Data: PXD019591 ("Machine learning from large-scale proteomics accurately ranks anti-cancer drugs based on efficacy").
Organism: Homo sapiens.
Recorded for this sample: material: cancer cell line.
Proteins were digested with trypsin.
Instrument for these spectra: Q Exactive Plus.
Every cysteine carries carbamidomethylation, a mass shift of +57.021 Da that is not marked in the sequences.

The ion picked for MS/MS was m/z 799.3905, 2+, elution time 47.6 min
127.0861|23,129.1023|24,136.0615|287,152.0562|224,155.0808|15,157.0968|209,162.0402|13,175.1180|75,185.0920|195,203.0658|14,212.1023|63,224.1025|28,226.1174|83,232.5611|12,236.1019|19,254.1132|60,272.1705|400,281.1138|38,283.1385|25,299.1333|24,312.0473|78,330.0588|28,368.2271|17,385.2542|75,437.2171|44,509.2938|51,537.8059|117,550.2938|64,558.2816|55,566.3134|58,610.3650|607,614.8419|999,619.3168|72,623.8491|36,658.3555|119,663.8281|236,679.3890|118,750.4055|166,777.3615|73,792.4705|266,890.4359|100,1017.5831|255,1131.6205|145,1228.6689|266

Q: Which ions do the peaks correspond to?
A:
- y1, 175.1180
- y2, 272.1705
- y3, 385.2542
- y5, 610.3650
- y6, 777.3615
- y9^2+, 558.2816
- y12^2+, 663.8281
- b2, 185.0920
- y3-17, 368.2271
- y6-98, 679.3890
- y7-98, 792.4705
- y7-17^2+, 437.2171
- y9-98, 1017.5831
- y9-98^2+, 509.2938
- y10-98^2+, 537.8059
- y11-98, 1131.6205
- y11-98^2+, 566.3134
- y12-98, 1228.6689
- y12-98^2+, 614.8419
- y13-98^2+, 658.3555
- b3-18, 254.1132
- a2, 157.0968
- p-98^2+, 750.4055
- int PG-28, 127.0861
- int PG, 155.0808
- int PGG, 212.1023
- int PQ, 226.1174
- int GPQ, 283.1385
- int SPGG, 299.1333
- int PGGPQL, 550.2938

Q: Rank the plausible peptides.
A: SPSPGGPQLS[+79.9663]PQLPR, probability 99%

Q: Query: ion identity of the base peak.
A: The peak at m/z 614.8419 is y12-98^2+: the last 12 residues (PGGPQLSPQLPR), charge 2+ after loss of phosphoric acid.

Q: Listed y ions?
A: y1, y2, y3, y5, y6, y9 and y12.

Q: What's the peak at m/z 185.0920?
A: Assignment for m/z 185.0920: b2, i.e. the first 2 residues (SP), charge 1+.